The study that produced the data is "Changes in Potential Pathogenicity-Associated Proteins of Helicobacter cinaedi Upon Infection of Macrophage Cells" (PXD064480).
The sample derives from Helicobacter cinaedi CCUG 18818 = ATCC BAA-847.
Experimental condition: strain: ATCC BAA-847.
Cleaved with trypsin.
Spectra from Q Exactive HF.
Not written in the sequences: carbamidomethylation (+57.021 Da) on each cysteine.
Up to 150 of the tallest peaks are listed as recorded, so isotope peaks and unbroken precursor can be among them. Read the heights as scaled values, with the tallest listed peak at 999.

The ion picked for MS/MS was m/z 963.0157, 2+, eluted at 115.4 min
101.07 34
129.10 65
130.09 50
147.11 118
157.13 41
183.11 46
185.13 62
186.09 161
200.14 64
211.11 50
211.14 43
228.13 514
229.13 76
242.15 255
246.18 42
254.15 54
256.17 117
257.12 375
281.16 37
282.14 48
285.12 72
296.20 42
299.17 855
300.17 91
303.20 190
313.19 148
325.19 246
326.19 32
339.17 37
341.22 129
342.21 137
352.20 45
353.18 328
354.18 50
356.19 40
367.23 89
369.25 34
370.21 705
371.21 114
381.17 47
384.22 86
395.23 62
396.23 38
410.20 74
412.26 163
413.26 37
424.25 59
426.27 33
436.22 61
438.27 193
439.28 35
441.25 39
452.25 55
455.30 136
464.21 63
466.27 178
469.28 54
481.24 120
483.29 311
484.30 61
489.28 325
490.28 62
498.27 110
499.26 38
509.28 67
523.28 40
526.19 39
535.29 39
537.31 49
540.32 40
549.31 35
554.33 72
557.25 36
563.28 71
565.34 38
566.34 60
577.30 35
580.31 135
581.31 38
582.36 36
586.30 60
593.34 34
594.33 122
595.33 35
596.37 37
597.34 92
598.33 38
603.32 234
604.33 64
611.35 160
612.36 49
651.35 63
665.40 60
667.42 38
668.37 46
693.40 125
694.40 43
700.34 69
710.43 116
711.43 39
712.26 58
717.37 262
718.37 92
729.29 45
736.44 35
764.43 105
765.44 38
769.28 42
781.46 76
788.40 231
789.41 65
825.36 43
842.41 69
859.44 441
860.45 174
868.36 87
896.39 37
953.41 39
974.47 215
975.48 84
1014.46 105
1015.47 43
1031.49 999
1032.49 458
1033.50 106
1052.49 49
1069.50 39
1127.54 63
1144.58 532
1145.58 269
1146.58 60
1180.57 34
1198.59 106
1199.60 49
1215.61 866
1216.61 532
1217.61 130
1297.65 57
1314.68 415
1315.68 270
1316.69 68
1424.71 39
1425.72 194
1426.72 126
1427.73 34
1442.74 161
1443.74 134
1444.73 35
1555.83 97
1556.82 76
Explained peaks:
147.11 y1 +K
246.18 y2 +V
303.20 y3 +G
489.28 y4 +W
603.32 y5 +N
717.37 y6 +N
788.40 y7 +A
859.44 y8 +A
974.47 y9 +D
1031.49 y10 +G
1144.58 y11 +L
1215.61 y12 +A
1314.68 y13 +V
1442.74 y14 +Q
1555.83 y15 +L
228.13 b2 +LN
299.17 b3 +A
370.21 b4 +A
483.29 b5 +L
611.35 b6 +Q
129.10 y1-H2O
130.09 y1-NH3
586.30 y5-NH3
700.34 y6-NH3
1014.46 y10-NH3
1127.54 y11-NH3
1198.59 y12-NH3
1297.65 y13-NH3
1425.72 y14-NH3
211.11 b2-NH3
281.16 b3-H2O
282.14 b3-NH3
352.20 b4-H2O
353.18 b4-NH3
466.27 b5-NH3
593.34 b6-H2O
594.33 b6-NH3
693.40 b7-NH3
764.43 b8-NH3
200.14 a2
342.21 a4
455.30 a5
157.13 internal AL-CO
185.13 internal AL
186.09 internal NA
242.15 internal LQ
256.17 internal AAL
257.12 internal NAA
313.19 internal ALQ
341.22 internal LQV
412.26 internal ALQV
101.07 Q immonium
300.17 b3 13C
354.18 b4-NH3 13C
371.21 b4 13C
413.26 internal ALQV 13C
490.28 y4 13C
604.33 y5 13C
612.36 b6 13C
694.40 b7-NH3 13C
718.37 y6 13C
765.44 b8-NH3 13C
789.41 y7 13C
860.45 y8 13C
975.48 y9 13C
1015.47 y10-NH3 13C
1032.49 y10 13C
1033.50 y10 13C2
1145.58 y11 13C
1146.58 y11 13C2
1199.60 y12-NH3 13C
1216.61 y12 13C
1217.61 y12 13C2
1315.68 y13 13C
1316.69 y13 13C2
1426.72 y14-NH3 13C
1427.73 y14-NH3 13C2
1443.74 y14 13C
1444.73 y14 13C2
1556.82 y15 13C
Top hit: LNAALQVALGDAANNWGVK, confident, 98%
Calculated monoisotopic mass: 1924.0167 Da; Precursor error: +0.1 ppm; Intensity explained: 78%; Backbone bonds with an ion: 17 of 18; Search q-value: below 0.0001; Protein match: Mec-2 family protein (HCBAA847_1951, A0AAI8MPP6); Position in protein: 135-153; Protein's organism: Helicobacter cinaedi; Measured neutral mass: 1924.017 Da; Order not shown by the fragments: L1-N2